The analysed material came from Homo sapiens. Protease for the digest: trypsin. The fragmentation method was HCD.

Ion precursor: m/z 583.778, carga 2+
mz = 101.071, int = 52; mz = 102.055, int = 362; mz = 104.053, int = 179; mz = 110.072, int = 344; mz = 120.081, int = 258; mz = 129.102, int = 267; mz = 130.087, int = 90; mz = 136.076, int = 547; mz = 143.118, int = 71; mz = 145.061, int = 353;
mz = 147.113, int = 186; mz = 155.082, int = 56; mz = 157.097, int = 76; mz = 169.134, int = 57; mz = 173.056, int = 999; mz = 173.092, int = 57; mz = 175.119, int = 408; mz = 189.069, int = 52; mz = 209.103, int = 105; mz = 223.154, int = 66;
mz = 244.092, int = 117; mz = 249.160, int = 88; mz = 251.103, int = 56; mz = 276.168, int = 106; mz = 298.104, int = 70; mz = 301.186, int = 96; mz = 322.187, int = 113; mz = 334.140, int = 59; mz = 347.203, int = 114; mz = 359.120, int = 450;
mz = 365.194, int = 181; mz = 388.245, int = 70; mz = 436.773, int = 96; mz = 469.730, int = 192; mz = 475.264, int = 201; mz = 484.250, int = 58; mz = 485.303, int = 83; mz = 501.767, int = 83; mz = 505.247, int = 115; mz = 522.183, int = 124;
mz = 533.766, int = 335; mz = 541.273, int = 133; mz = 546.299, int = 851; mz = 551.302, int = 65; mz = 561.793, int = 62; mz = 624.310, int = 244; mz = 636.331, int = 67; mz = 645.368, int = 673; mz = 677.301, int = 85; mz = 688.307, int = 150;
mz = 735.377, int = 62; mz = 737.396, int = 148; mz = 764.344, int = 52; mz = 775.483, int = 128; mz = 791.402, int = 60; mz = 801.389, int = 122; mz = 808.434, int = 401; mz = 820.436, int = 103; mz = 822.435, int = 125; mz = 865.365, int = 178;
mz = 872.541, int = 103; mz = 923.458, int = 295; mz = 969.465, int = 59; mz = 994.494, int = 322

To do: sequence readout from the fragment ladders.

Since the precursor at m/z 583.778 has charge 2+, its neutral mass is 1165.541 Da.

y ions in order from the C-terminus, measured from water plus a proton (19.018):
y1 175.119: +156.101 = R
y2 276.168: +101.049 = T
y3 347.203: +71.035 = A
y4 475.264: +128.061 = Q
y5 546.299: +71.035 = A
y6 645.368: +99.069 = V
y7 808.434: +163.066 = Y
y8 923.458: +115.024 = D
y9 994.494: +71.036 = A
Whole peptide (MH+) minus the last y ion: 172.05 = maybe D + G; order not shown

b series, N-terminal end first, starting from the mass of a proton (1.007):
b? 173.056: +172.049 = maybe D + G; order not shown
b? 244.092: +71.036 = A
b? 359.120: +115.028 = D
b? 522.183: +163.063 = Y

Combined: [172.049]ADYVAQATR. These steps give only the mass of each gap.

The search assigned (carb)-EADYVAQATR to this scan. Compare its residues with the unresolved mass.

(carb)-E accounts for the 172.049 gap (calc. 172.048).
Total: 1165.536 Da calculated, 1165.541 Da from the precursor.

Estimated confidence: very strong
Matched peaks: immonium Q at 101.071, immonium E at 102.055, immonium Y at 136.076, a1 at 145.061, int(AT-H2O) at 155.082, b1 at 173.056, int(AT) at 173.092, y1 at 175.119, b2 at 244.092, y2 at 276.168, y3 at 347.203, b3 at 359.120, y4 at 475.264, b4 at 522.183, y5 at 546.299, y6 at 645.368, y7-NH3 at 791.402, y7 at 808.434, y8 at 923.458, y9 at 994.494